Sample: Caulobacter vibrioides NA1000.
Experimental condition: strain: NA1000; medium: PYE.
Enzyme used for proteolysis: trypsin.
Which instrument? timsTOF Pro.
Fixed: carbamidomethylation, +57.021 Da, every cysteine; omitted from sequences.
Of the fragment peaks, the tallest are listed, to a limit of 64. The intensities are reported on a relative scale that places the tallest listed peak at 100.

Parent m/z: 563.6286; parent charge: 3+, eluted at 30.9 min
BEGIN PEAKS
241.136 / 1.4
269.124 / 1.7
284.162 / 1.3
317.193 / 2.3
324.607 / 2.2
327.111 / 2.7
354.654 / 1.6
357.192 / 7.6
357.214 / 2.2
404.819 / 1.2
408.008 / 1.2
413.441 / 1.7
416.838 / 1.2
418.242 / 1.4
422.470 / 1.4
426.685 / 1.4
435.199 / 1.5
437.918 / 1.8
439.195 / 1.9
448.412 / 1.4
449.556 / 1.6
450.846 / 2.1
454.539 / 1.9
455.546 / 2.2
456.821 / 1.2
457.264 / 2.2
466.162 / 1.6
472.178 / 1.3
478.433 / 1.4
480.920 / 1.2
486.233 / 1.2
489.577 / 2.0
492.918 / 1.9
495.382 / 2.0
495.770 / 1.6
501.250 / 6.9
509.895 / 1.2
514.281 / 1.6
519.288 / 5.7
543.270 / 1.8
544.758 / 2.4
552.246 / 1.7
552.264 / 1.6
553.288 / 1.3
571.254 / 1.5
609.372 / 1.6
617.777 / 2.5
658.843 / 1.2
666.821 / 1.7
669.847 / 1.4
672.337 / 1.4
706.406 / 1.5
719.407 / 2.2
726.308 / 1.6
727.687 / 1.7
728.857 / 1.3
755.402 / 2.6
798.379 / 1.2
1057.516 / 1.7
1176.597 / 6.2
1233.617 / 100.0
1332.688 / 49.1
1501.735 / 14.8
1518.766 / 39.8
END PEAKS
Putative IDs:
1. GIWVGADRDSITTAAR: 0.99
Modified residues: none
Molecular formula: C72H117N23O24
Calculated mass: 1687.8642 Da
Mass error: -0.1 ppm
Matched intensity: 72%
Backbone bonds with an ion: 11 of 15
Protein: RNA-binding protein, YlxR family (CCNA_00042, A0A0H3C2L2)
Interpreted peaks: 317.193 y3, 357.192 b3, 418.242 y4, 495.770 y9++, 519.288 y5, 553.288 y10++, 719.407 y7, 1057.516 b10, 1176.597 y11, 1233.617 y12, 1332.688 y13, 1501.735 y14-NH3, 1518.766 y14